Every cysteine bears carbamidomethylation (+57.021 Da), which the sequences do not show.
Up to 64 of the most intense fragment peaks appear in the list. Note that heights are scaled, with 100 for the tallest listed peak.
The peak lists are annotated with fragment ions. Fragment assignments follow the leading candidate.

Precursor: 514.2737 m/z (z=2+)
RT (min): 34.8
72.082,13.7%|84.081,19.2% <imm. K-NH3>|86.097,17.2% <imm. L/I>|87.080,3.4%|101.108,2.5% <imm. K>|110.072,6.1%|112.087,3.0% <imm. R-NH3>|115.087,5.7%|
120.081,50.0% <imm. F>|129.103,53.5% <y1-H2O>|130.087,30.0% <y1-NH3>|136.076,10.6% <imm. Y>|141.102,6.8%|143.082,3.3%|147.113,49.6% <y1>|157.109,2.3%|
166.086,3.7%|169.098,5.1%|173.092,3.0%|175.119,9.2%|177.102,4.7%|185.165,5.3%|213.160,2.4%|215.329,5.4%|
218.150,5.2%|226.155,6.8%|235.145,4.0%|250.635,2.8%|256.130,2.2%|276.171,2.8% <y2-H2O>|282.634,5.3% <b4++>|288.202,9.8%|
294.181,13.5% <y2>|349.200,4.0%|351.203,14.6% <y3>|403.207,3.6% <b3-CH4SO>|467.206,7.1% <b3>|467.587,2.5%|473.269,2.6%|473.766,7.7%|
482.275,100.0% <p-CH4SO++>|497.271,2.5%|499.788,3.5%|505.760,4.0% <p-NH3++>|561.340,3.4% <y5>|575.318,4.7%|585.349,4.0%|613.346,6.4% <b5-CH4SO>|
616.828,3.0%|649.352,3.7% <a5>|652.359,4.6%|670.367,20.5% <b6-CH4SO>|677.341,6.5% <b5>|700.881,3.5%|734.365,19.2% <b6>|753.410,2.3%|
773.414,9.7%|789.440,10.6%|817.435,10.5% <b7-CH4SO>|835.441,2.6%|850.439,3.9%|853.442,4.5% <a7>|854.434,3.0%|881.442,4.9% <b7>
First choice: RM[+15.9949]YPLGFK
Confidence in the match: 99%
Monoisotopic mass: 1026.5321 Da | Mass error: +0.8 ppm | Matched intensity: 72% | Source protein: Alkaline phosphatase (Esi_0016_0048, D7FLI4) | Residues: 238-245 | Organism: Ectocarpus siliculosus | Observed mass: 1026.533 Da | Order not fixed by the main ion series: R1-Y3

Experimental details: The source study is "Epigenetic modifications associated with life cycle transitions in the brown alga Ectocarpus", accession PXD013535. Species sampled: Ectocarpus siliculosus. Sample details: strain: Ec32; material: histones from isolated nuclei; extract: acid-extracted histones, SDS-PAGE gel band, protease digest. The digestion used trypsin. The measurements used Q Exactive HF-X as the mass spectrometer and HCD for fragmentation.